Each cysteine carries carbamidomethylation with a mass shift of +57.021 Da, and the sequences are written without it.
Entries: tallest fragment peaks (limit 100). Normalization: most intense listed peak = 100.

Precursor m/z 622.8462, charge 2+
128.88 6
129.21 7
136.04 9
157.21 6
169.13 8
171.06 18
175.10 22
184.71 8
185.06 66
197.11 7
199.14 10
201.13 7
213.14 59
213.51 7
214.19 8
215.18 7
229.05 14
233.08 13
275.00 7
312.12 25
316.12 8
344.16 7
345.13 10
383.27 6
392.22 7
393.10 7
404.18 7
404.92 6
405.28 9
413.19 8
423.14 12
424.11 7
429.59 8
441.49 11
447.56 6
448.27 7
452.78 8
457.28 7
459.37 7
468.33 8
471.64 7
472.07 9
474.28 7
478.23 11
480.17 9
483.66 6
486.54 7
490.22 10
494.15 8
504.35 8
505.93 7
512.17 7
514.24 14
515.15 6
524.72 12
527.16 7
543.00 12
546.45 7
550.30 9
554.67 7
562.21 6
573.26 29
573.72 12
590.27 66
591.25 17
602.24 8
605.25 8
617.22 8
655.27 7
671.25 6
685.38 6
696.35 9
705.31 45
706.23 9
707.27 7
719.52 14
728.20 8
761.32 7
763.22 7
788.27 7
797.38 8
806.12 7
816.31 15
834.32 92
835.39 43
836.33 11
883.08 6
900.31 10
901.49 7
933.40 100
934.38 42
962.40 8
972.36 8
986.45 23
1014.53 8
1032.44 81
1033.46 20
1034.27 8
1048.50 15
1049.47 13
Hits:
1. VLVVEDSVTQR [near certain, 99%]
Formula: C53H93N15O19
Calculated mass: 1243.6772 Da
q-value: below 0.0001
Source protein: Response regulator receiver protein (Tery_3248, Q10ZG2)
Location: 4-14
Protein's organism: Trichodesmium erythraeum
Observed mass: 1243.678 Da
Peak identities: 175.10 -> y1, 185.06 -> a2, 213.14 -> b2, 312.12 -> b3, 383.27 -> a4, 404.18 -> y3, 573.26 -> y5-NH3 or y10^2, 590.27 -> y5, 591.25 -> y5 iso1, 655.27 -> b6, 705.31 -> y6, 706.23 -> y6 iso1, 816.31 -> y7-H2O, 834.32 -> y7, 835.39 -> y7 iso1, 933.40 -> y8, 934.38 -> y8 iso1, 1032.44 -> y9, 1033.46 -> y9 iso1

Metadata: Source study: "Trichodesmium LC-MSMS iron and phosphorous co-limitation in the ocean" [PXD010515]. Organism(s): Trichodesmium erythraeum IMS101. Recorded for this sample: strain: IMS101. Digestion protease: trypsin. Note that the instrument was Orbitrap Fusion. Fragments were measured at unit resolution, so match them within 0.5 m/z.